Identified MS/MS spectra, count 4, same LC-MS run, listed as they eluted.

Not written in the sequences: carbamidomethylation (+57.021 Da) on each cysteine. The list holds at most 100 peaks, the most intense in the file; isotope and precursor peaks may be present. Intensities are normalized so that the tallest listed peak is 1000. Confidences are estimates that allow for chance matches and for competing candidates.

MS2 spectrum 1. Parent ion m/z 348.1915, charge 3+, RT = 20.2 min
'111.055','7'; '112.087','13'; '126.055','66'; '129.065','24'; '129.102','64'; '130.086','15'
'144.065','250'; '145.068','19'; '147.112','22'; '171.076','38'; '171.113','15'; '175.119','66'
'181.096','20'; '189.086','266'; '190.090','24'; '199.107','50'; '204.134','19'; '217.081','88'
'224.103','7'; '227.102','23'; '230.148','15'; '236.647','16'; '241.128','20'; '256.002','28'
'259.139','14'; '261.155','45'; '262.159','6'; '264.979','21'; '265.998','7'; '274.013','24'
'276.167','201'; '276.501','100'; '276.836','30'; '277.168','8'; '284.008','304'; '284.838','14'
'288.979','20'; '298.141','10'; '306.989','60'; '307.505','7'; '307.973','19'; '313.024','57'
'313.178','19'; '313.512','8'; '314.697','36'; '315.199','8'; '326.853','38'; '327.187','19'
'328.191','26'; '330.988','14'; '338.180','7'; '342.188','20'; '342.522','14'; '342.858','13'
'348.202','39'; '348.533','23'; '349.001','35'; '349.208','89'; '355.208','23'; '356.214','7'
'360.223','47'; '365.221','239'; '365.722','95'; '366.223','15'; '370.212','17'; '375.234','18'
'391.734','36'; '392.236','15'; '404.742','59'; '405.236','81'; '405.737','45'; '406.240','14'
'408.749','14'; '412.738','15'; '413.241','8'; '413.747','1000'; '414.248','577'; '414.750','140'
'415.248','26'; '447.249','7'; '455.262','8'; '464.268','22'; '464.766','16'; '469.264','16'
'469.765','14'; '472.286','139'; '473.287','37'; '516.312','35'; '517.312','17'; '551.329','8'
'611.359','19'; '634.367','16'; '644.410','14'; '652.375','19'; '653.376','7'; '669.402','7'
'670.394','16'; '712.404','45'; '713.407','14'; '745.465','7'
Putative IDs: {"DTPTRPVTR": 0.99}
Assigned peaks: {"175.12": "y1 +R", "276.17": "y2 +T", "375.23": "y3 +V", "472.29": "y4 +P", "236.65": "y4++", "314.70": "y5++ +R", "365.22": "y6++ +T", "413.75": "y7++ +P", "464.27": "y8++ +T", "217.08": "b2 +DT", "259.14": "y2-NH3", "455.26": "y4-NH3", "611.36": "y5-NH3", "712.40": "y6-NH3", "404.74": "y7-H2O++", "405.24": "y7-NH3++", "189.09": "a2", "342.19": "prec-H2O+++", "171.11": "TP-CO internal", "181.10": "TP-H2O internal", "199.11": "TP internal", "355.21": "PTR internal", "551.33": "PTRPV internal", "652.38": "PTRPVT internal", "112.09": "R-NH3 immonium", "190.09": "a2 M+1", "277.17": "y2 M+1", "315.20": "y5++ M+1", "342.52": "prec-H2O+++ M+1", "342.86": "prec-H2O+++ M+2", "356.21": "PTR internal M+1", "365.72": "y6++ M+1", "366.22": "y6++ M+2", "405.74": "y7-NH3++ M+1", "406.24": "y7-NH3++ M+2", "414.25": "y7++ M+1", "414.75": "y7++ M+2", "415.25": "y7++ M+3", "464.77": "y8++ M+1", "473.29": "y4 M+1", "653.38": "PTRPVT internal M+1", "713.41": "y6-NH3 M+1"}

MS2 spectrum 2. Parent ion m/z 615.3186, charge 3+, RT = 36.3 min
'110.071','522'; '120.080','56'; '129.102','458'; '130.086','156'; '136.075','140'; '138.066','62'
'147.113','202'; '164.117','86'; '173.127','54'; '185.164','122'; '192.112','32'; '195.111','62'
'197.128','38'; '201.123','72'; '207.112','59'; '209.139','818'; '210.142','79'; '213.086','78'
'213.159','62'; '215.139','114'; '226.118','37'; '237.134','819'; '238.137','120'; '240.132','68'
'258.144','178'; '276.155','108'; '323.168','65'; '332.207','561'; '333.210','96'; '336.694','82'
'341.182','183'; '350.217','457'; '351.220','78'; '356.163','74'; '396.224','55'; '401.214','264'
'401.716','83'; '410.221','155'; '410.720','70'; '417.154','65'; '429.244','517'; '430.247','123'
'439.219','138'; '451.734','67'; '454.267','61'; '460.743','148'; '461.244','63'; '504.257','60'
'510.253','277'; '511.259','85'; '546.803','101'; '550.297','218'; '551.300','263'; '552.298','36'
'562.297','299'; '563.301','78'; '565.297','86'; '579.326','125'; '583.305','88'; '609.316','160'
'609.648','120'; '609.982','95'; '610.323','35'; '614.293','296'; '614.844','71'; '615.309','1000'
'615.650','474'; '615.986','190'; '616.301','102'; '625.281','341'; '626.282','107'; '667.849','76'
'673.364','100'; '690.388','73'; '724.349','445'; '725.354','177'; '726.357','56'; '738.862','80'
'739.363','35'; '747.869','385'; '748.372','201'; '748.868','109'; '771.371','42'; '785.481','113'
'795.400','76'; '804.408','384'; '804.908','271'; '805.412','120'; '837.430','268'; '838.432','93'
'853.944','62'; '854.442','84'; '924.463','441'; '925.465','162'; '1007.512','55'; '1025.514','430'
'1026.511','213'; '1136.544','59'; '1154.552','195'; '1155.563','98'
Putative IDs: {"HVLPDKETSLVDAYEK": 0.99}
Assigned peaks: {"147.11": "y1 +K", "276.16": "y2 +E", "439.22": "y3 +Y", "510.25": "y4 +A", "625.28": "y5 +D", "724.35": "y6 +V", "837.43": "y7 +L", "924.46": "y8 +S", "1025.51": "y9 +T", "1154.55": "y10 +E", "747.87": "y13++ +PDK", "804.41": "y14++ +L", "853.94": "y15++ +V", "237.13": "b2 +HV", "350.22": "b3 +L", "562.30": "b5 +PD", "690.39": "b6 +K", "410.22": "b7++ +E", "460.74": "b8++ +T", "1007.51": "b9 +S", "504.26": "b9++", "667.85": "b12++ +LVD", "129.10": "y1-H2O", "130.09": "y1-NH3", "258.14": "y2-H2O", "1136.54": "y10-H2O", "738.86": "y13-H2O++", "795.40": "y14-H2O++", "332.21": "b3-H2O", "673.36": "b6-NH3", "336.69": "b6-H2O++", "401.21": "b7-H2O++", "451.73": "b8-H2O++", "209.14": "a2", "609.32": "prec-H2O+++", "173.13": "SL-CO internal", "185.16": "VL-CO internal", "201.12": "SL internal", "213.09": "PD internal", "213.16": "VL internal", "341.18": "PDK internal", "454.27": "LPDK internal", "110.07": "H immonium", "136.08": "Y immonium", "210.14": "a2 M+1", "238.14": "b2 M+1", "333.21": "b3-H2O M+1", "351.22": "b3 M+1", "401.72": "b7-H2O++ M+1", "410.72": "b7++ M+1", "461.24": "b8++ M+1", "511.26": "y4 M+1", "563.30": "b5 M+1", "609.65": "prec-H2O+++ M+1", "609.98": "prec-H2O+++ M+2", "626.28": "y5 M+1", "725.35": "y6 M+1", "726.36": "y6 M+2", "739.36": "y13-H2O++ M+1", "748.37": "y13++ M+1", "748.87": "y13++ M+2", "804.91": "y14++ M+1", "805.41": "y14++ M+2", "838.43": "y7 M+1", "854.44": "y15++ M+1", "925.47": "y8 M+1", "1026.51": "y9 M+1", "1155.56": "y10 M+1"}

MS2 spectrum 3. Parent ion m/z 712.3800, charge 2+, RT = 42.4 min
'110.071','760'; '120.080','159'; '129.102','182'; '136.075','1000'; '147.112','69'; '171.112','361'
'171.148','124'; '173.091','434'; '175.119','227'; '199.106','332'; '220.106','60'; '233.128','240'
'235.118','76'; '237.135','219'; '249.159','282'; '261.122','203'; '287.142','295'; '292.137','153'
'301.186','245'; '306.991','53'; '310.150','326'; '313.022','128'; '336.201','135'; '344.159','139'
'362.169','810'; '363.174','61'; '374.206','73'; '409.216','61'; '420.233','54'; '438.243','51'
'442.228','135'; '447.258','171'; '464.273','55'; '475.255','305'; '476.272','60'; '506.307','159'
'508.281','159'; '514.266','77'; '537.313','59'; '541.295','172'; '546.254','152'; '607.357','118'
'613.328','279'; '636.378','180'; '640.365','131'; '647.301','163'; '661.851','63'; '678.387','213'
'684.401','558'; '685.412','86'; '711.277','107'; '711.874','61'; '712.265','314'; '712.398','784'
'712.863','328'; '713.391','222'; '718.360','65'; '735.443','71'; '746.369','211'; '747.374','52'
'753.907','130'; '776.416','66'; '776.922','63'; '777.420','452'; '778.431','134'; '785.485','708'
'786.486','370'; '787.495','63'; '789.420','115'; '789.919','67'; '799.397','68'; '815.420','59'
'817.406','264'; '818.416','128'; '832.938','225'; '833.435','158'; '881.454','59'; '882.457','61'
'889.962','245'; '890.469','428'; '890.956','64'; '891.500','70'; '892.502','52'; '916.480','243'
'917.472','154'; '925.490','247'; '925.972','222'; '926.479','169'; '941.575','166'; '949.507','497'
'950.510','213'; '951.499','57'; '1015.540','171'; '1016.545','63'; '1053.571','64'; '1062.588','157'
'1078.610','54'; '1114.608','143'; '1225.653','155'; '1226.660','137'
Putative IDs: {"TPYLGDVAVVVHPG": 0.99}
Assigned peaks: {"173.09": "y2 +PG", "310.15": "y3 +H", "409.22": "y4 +V", "508.28": "y5 +V", "607.36": "y6 +V", "678.39": "y7 +A", "949.51": "y10 +GDV", "1062.59": "y11 +L", "1225.65": "y12 +Y", "613.33": "y12++", "661.85": "y13++ +P", "199.11": "b2 +TP", "362.17": "b3 +Y", "475.26": "b4 +L", "647.30": "b6 +GD", "746.37": "b7 +V", "817.41": "b8 +A", "916.48": "b9 +V", "1015.54": "b10 +V", "1114.61": "b11 +V", "292.14": "y3-H2O", "344.16": "b3-H2O", "514.27": "b5-H2O", "799.40": "b8-H2O", "171.11": "a2", "447.26": "a4", "233.13": "PY-CO internal", "235.12": "HP internal", "237.14": "VH internal", "261.12": "PY internal", "336.20": "VVH internal", "374.21": "PYL internal", "546.25": "PYLGD internal", "110.07": "H immonium", "136.08": "Y immonium", "363.17": "b3 M+1", "747.37": "b7 M+1", "818.42": "b8 M+1", "950.51": "y10 M+1", "1016.55": "b10 M+1", "1226.66": "y12 M+1"}

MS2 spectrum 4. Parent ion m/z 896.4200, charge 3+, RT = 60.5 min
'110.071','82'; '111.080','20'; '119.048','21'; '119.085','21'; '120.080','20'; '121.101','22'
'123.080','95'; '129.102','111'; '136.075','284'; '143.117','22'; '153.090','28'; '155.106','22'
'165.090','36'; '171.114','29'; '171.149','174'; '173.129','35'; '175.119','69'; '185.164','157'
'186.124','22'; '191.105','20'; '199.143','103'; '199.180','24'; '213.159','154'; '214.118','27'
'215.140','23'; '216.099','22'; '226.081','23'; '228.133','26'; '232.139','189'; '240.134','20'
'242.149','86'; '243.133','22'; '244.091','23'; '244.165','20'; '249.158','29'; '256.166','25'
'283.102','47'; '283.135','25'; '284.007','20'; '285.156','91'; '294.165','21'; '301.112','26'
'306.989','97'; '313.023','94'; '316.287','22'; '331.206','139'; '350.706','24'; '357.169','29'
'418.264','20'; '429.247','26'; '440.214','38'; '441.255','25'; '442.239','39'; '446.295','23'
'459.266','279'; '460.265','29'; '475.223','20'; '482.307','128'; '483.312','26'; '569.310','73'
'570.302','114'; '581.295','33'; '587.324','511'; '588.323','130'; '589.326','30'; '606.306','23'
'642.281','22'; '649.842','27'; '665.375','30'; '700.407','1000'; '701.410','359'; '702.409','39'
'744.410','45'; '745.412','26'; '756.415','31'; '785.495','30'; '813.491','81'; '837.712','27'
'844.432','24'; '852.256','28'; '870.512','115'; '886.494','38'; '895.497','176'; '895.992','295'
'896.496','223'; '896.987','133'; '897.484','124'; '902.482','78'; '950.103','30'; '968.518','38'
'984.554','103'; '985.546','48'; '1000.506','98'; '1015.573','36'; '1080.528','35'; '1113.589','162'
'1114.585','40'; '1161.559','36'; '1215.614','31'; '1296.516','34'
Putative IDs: {"[Acetyl]-VNDDCTHEADVYIENGIIQQVGR": 0.90}
Assigned peaks: {"175.12": "y1 +R", "232.14": "y2 +G", "331.21": "y3 +V", "459.27": "y4 +Q", "587.32": "y5 +Q", "294.17": "y5++", "700.41": "y6 +I", "350.71": "y6++", "813.49": "y7 +I", "870.51": "y8 +G", "984.55": "y9 +N", "1113.59": "y10 +E", "441.26": "y4-H2O", "442.24": "y4-NH3", "570.30": "y5-NH3", "228.13": "a2", "143.12": "GI-CO internal", "171.11": "GI internal", "215.14": "IE-CO internal", "216.10": "EN-CO internal", "226.08": "EN-H2O internal", "242.15": "IQ internal", "243.13": "IE internal", "244.09": "EN internal", "283.10": "ENG-H2O internal", "285.16": "NGI internal", "301.11": "ENG internal", "110.07": "H immonium", "136.08": "Y immonium", "460.27": "y4 M+1", "588.32": "y5 M+1", "589.33": "y5 M+2", "701.41": "y6 M+1", "702.41": "y6 M+2", "1114.59": "y10 M+1"}

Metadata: The analysed material came from Homo sapiens. Spectra were acquired by HCD fragmentation.